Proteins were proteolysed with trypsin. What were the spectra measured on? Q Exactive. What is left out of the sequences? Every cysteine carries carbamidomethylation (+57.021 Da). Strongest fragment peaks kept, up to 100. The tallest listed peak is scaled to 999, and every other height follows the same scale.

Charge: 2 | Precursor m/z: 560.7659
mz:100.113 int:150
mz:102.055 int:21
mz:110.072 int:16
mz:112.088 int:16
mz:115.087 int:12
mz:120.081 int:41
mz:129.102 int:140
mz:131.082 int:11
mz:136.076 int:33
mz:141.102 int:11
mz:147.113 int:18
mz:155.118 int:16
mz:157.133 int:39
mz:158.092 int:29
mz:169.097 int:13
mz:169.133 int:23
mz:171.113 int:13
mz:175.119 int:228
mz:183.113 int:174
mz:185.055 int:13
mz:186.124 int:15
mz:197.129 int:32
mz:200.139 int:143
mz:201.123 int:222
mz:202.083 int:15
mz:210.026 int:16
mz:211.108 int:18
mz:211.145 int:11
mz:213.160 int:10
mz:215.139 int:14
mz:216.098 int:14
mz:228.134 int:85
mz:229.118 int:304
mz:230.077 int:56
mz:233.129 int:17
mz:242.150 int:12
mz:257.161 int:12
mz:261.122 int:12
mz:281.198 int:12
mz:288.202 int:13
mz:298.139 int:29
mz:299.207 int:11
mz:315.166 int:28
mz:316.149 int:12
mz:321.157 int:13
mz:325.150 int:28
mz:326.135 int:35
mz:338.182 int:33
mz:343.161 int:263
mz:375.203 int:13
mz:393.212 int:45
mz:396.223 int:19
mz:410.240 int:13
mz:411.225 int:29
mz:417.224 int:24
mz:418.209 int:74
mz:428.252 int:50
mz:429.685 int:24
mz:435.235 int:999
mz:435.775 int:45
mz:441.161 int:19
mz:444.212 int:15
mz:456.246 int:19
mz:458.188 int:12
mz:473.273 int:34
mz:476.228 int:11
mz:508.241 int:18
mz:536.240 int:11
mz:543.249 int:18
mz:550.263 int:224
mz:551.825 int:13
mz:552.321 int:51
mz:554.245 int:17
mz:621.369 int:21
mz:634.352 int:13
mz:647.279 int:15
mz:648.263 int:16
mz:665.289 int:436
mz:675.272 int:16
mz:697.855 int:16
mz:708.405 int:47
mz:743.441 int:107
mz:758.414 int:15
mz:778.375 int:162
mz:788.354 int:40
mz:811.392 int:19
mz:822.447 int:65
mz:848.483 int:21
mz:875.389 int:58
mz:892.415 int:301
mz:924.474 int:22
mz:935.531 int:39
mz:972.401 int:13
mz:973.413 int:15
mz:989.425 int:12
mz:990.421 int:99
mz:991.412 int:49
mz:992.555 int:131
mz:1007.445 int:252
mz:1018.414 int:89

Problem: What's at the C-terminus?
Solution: Arginine, symbol R.

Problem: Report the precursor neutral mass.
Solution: 1119.517 Da, found by subtracting 1.00728 from the m/z and multiplying the difference by 2.

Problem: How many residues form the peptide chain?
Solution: It contains 9 residues.

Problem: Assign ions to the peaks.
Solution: 175.119 = y1 +R; 338.182 = y2 +Y; 435.235 = y3 +P; 550.263 = y4 +D; 665.289 = y5 +D; 778.375 = y6 +L; 892.415 = y7 +N; 1007.445 = y8 +D; 229.118 = b2 +LD; 343.161 = b3 +N; 456.246 = b4 +L; 158.092 = y1-NH3; 321.157 = y2-NH3; 417.224 = y3-H2O; 418.209 = y3-NH3; 647.279 = y5-H2O; 648.263 = y5-NH3; 875.389 = y7-NH3; 989.425 = y8-H2O; 990.421 = y8-NH3; 211.108 = b2-H2O; 325.150 = b3-H2O; 326.135 = b3-NH3; 554.245 = b5-NH3; 201.123 = a2; 315.166 = a3; 428.252 = a4; 200.139 = int(NL-CO); 202.083 = int(DN-CO); 228.134 = int(NL); 230.077 = int(DN); 233.129 = int(PY-CO); 261.122 = int(PY); 458.188 = int(DNLD); 112.088 = immonium R-NH3; 136.076 = immonium Y

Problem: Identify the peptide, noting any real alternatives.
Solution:
  LDNLDDPYR | 99%

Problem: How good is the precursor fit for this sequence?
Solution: That is an error of -2.1 ppm, since the calculated m/z is 560.7671.

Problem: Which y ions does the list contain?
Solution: y1, y2, y3, y4, y5, y6, y7 and y8.

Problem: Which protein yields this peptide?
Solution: Succinate dehydrogenase iron-sulfur subunit (C7S16_6099, A0AAW9CIJ8, Burkholderia thailandensis), residues 191 to 199; number of other genes with the same peptide: 1.

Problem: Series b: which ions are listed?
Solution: b2, b3 and b4.